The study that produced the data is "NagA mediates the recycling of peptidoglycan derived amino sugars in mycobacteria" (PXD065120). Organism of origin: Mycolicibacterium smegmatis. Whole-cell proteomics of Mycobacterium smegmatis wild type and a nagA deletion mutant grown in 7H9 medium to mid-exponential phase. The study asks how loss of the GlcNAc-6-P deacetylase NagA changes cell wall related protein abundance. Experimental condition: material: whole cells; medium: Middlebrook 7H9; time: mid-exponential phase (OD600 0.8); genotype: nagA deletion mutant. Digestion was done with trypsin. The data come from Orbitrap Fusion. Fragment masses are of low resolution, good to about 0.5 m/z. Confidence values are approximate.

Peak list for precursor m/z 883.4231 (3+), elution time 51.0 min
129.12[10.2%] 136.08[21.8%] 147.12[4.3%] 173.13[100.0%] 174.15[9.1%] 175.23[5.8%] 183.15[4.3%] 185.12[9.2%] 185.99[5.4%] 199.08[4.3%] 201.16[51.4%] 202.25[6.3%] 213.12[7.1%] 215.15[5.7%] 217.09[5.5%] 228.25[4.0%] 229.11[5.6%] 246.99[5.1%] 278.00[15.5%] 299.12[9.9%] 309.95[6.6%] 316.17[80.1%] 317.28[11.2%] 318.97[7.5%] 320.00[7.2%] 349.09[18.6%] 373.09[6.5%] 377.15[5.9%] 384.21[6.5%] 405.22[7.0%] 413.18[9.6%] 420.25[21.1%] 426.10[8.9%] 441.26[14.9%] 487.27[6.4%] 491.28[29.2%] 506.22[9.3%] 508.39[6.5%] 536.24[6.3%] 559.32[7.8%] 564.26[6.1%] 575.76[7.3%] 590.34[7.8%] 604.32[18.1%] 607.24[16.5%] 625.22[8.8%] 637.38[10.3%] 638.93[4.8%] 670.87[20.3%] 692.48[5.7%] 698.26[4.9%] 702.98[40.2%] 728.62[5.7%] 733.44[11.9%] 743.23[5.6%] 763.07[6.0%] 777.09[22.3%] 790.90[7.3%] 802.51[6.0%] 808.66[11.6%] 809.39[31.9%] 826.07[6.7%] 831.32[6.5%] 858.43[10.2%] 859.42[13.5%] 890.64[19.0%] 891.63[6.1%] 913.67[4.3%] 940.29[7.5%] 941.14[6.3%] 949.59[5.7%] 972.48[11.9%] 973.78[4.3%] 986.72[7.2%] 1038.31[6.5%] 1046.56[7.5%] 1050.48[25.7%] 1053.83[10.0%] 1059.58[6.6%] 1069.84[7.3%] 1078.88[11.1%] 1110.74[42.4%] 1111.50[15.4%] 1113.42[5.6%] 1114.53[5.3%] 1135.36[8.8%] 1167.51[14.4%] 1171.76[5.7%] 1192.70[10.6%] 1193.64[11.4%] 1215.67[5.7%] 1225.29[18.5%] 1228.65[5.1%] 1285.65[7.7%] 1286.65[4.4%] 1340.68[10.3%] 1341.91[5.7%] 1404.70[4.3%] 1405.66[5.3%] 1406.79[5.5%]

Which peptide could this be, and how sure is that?
1) TVDIGGYYYPDPEKTSEVM[Oxidation]RPSK, 99%

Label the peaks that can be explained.
y1-H2O at 129.12, immonium Y at 136.08, y1 at 147.12, a2 at 173.13, b2-H2O at 183.15, b2 at 201.16, y2-NH3 at 217.09, b3 at 316.17, y4 at 487.27, y12^2 or y17^3 at 702.98, y6 at 733.44, y14^2 at 809.39, y15^2 at 890.64, y9 at 1050.48, y17^2 at 1053.83, y19^2 at 1110.74, y20^2 at 1167.51, y12 at 1404.70

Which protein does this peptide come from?
Isocitrate dehydrogenase [NADP] (MSMEG_1654, A0QSZ3), residues 712 to 734.